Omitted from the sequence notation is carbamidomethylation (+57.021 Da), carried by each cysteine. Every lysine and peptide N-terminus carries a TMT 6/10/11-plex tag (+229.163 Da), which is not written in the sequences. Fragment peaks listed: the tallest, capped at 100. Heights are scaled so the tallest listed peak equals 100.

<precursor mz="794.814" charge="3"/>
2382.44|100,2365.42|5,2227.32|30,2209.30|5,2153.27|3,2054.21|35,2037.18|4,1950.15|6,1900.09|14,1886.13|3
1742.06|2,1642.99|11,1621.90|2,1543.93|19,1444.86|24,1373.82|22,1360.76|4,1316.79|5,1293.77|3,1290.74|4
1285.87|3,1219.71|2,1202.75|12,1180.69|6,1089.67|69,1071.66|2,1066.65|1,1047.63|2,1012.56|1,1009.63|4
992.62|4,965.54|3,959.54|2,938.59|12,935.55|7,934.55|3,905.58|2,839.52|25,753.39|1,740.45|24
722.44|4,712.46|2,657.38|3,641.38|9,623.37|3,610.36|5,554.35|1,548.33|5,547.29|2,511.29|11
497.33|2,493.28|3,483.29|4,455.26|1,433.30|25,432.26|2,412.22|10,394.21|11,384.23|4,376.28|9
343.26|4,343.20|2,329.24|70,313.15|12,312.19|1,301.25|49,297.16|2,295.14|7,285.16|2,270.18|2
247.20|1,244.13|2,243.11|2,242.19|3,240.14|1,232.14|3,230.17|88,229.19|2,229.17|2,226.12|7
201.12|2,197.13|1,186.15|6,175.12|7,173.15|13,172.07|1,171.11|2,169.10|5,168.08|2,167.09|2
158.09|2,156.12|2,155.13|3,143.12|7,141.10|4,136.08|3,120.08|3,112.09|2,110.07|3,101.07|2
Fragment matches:
376.28 y1
433.30 y2
548.33 y3
905.58 y4
992.62 y5
1089.67 y6
1202.75 y7
1316.79 y8
1373.82 y9
1444.86 y10
1543.93 y11
1642.99 y12
1742.06 y13
1886.13 y15
2054.21 y17
329.24 b1
497.33 b3
554.35 b4
641.38 b5
740.45 b6
839.52 b7
938.59 b8
1009.63 b9
1066.65 b10
1180.69 b11
1293.77 b12
1950.15 b16
1071.66 y6-H2O
934.55 y15-H2O++
2037.18 y17-NH3
623.37 b5-H2O
722.44 b6-H2O
301.25 a1
712.46 a6
2382.44 prec
141.10 int(PA-CO)
143.12 int(VA-CO)
169.10 int(PA)
171.11 int(VA)
172.07 int(GN)
226.12 int(PAG)
243.11 int(AGN)
244.13 int(GSV)
270.18 int(VVA)
285.16 int(GNL)
313.15 int(PAGS)
343.20 int(GSVV)
412.22 int(NLPS)
511.29 int(PAGSVV)
657.38 int(PSKD)
230.17 cleaved tag
Best hit: VPAGSVVVAGNLPSKDGK
How sure: 0.99
PTMs: only the fixed ones
Monoisotopic mass: 2381.4251 Da
Explained intensity: 79%
Bond coverage: 16 of 17
Organism: Cupriavidus necator
Neutral mass: 2381.420 Da
Residues whose order the peaks leave open: P2-A3

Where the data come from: The sample was taken from Cupriavidus necator H16. Protease: trypsin. The peptides were measured on Q Exactive. Peaks come from MaxQuant's processed lists, in which most multiply charged fragments are given as 1+.